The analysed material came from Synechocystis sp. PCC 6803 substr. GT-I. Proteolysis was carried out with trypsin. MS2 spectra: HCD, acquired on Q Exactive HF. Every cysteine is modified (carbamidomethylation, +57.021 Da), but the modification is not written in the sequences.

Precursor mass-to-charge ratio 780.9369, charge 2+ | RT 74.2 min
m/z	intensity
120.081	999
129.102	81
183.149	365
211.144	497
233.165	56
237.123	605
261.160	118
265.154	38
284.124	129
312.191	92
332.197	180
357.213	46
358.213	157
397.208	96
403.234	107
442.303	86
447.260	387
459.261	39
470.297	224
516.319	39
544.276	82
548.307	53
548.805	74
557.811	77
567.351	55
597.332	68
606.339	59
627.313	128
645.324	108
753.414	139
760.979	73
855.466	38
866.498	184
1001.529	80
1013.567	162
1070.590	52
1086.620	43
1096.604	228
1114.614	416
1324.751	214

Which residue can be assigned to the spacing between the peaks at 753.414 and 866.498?
Measured gap 113.084 versus residue mass 113.084: a match to leucine or isoleucine (L/I).

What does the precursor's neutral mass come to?
A neutral mass of 1559.859 Da follows from (m/z − 1.00728) × 2.

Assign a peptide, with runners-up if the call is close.
  KLDIPADLFTPLFA, 99%

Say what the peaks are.
237.123 -> y2; 447.260 -> y4; 548.307 -> y5; 357.213 -> b3; 470.297 -> b4; 567.351 -> b5; 753.414 -> b7; 866.498 -> b8; 1013.567 -> b9; 1114.614 -> b10; 557.811 -> b10++; 606.339 -> b11++; 1324.751 -> b12; 332.197 -> y3-H2O; 1096.604 -> b10-H2O; 548.805 -> b10-H2O++; 597.332 -> b11-H2O++; 442.303 -> a4; 1086.620 -> a10; 183.149 -> int(IP-CO); 211.144 -> int(IP); 233.165 -> int(LF-CO); 261.160 -> int(LF); 284.124 -> int(PAD); 312.191 -> int(TPL); 358.213 -> int(PLF); 397.208 -> int(DIPA); 459.261 -> int(LFTP); 544.276 -> int(PADLF); 645.324 -> int(PADLFT); 120.081 -> immonium F

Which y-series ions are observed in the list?
y2, y4 and y5.

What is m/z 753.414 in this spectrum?
Ion b7 is the peak at m/z 753.414: the first 7 residues (KLDIPAD), charge 1+.

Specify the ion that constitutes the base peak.
m/z 120.081 corresponds to immonium F, i.e. the immonium ion of phenylalanine.